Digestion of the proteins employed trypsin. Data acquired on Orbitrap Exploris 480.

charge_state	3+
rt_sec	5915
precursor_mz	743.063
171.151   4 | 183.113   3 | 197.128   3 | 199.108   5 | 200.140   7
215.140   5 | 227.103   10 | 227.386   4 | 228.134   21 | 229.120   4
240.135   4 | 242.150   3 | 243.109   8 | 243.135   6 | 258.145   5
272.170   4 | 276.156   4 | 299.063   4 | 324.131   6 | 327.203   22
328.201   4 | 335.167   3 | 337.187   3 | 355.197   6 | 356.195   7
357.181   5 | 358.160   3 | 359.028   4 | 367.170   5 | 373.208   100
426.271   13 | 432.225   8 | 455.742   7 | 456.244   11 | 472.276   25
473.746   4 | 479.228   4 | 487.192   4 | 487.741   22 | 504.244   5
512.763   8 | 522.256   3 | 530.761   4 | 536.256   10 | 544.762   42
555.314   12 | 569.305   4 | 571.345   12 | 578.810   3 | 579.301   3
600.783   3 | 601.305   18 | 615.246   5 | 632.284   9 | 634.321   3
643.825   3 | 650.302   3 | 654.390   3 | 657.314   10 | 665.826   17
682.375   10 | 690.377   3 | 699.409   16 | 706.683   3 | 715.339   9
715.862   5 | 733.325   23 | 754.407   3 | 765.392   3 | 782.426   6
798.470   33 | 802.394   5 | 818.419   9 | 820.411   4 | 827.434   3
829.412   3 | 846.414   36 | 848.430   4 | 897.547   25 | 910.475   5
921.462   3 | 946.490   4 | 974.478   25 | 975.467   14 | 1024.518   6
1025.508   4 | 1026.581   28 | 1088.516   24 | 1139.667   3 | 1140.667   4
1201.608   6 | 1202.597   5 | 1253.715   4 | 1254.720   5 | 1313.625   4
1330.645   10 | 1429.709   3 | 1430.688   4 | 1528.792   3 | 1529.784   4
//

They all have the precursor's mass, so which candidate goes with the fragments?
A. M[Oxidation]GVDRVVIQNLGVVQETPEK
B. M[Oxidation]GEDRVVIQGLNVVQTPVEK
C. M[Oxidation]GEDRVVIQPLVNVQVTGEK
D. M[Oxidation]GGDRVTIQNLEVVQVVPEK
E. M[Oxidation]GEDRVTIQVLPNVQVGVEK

Option D.

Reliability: firm
Fragment assignments: 373.21 y3, 544.76 b10^2, 846.41 b8, 798.47 y7, 1026.58 y9, 974.48 b9, 897.55 y8, 472.28 y4, 1088.52 b10, 733.33 b7, 327.20 internal VVQ, 487.74 b9^2, 228.13 internal NL, 601.31 b11^2, 665.83 b12^2, 699.41 y6, 426.27 internal VVQV, 571.35 y5, 456.24 internal NLEV, 657.31 b12-17^2, 1330.65 b12, 536.26 b10-17^2, 227.10 internal PE, 682.38 y6-17, 632.28 b6, 818.42 a8, 243.11 internal QN, 200.14 internal NL-28, 356.20 internal IQN, 1201.61 b11, 355.20 y3-18, 1024.52 b10-64, 243.14 internal LE, 910.48 b9-64, 215.14 internal TI, 1254.72 y11 M+1, 199.11 internal PE-28, 367.17 b7^2, 258.15 y2-18, 357.18 internal NLE, 1529.78 b14 M+1, 1253.72 y11, 479.23 b9-17^2, 1313.63 b12-17, 276.16 y2, 1140.67 y10 M+1, 229.12 internal EV, 820.41 b15-17^2, 1528.79 b14, 358.16 b7-18^2, 242.15 internal IQ, 1139.67 y10, 197.13 internal VP, 1429.71 b13